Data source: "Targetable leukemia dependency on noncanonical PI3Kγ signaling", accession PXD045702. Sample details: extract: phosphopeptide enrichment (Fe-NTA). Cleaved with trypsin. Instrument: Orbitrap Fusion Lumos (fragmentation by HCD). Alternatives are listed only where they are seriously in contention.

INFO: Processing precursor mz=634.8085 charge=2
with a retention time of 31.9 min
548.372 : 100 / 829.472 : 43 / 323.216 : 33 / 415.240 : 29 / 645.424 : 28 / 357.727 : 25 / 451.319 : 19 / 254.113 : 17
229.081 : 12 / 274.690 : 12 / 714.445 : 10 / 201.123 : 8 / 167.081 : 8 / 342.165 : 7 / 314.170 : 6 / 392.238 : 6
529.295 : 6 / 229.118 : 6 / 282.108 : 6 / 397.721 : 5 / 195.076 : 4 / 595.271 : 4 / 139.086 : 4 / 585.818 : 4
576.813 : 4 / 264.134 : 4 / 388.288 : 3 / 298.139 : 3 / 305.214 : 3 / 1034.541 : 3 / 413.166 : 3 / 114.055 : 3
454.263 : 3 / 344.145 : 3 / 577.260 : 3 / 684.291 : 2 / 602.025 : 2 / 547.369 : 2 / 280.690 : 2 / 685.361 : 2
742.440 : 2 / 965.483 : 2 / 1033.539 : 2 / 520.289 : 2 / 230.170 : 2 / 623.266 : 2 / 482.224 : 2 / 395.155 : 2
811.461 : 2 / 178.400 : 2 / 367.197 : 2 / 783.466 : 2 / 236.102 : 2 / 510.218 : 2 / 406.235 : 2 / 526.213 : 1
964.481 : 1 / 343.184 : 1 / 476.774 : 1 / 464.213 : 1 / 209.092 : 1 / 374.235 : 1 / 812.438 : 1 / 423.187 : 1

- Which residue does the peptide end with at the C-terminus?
  Lysine [K].

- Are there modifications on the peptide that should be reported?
  Yes. The peptide carries the following: acetylation on the N-terminus, phosphorylation on S5 and a TMTpro tag on K8.

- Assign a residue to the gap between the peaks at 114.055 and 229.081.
  The gap comes to 115.026. The residue that fits is aspartate (D), residue mass 115.027.

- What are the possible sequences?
  [+42.0106]-ADLDS[+79.9663]PPK[+304.2071]
Certainty: confident
Runners-up: -

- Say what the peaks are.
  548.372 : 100 y2 / 829.472 : 43 y5-H3PO4 / 323.216 : 33 unknown / 415.240 : 29 y5-H3PO4++ / 645.424 : 28 y3 / 357.727 : 25 y4-H3PO4++ / 451.319 : 19 y1 / 254.113 : 17 unknown
229.081 : 12 b2 / 274.690 : 12 unknown / 714.445 : 10 y4-H3PO4 / 201.123 : 8 int(DL-CO) / 167.081 : 8 unknown / 342.165 : 7 b3 / 314.170 : 6 a3 / 392.238 : 6 unknown
529.295 : 6 y7-H3PO4++ / 229.118 : 6 int(DL) / 282.108 : 6 unknown / 397.721 : 5 unknown / 195.076 : 4 unknown / 595.271 : 4 unknown / 139.086 : 4 unknown / 585.818 : 4 precursor-H3PO4++
576.813 : 4 unknown / 264.134 : 4 unknown / 388.288 : 3 unknown / 298.139 : 3 unknown / 305.214 : 3 whole tag / 1034.541 : 3 unknown / 413.166 : 3 unknown / 114.055 : 3 b1
454.263 : 3 unknown / 344.145 : 3 int(DLD) / 577.260 : 3 unknown / 684.291 : 2 unknown / 602.025 : 2 unknown / 547.369 : 2 unknown / 280.690 : 2 unknown / 685.361 : 2 unknown
742.440 : 2 unknown / 965.483 : 2 unknown / 1033.539 : 2 unknown / 520.289 : 2 unknown / 230.170 : 2 unknown / 623.266 : 2 b6-H3PO4 / 482.224 : 2 unknown / 395.155 : 2 unknown
811.461 : 2 unknown / 178.400 : 2 unknown / 367.197 : 2 unknown / 783.466 : 2 unknown / 236.102 : 2 unknown / 510.218 : 2 unknown / 406.235 : 2 unknown / 526.213 : 1 b5-H3PO4
964.481 : 1 unknown / 343.184 : 1 unknown / 476.774 : 1 unknown / 464.213 : 1 unknown / 209.092 : 1 unknown / 374.235 : 1 unknown / 812.438 : 1 unknown / 423.187 : 1 unknown

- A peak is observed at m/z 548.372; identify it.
  The signal at m/z 548.372 is annotated y2: the last 2 residues (PK), charge 1+.

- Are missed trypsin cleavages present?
  No.

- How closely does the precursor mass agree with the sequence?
  Compared with the calculated m/z (634.8084), the error amounts to +0.2 ppm.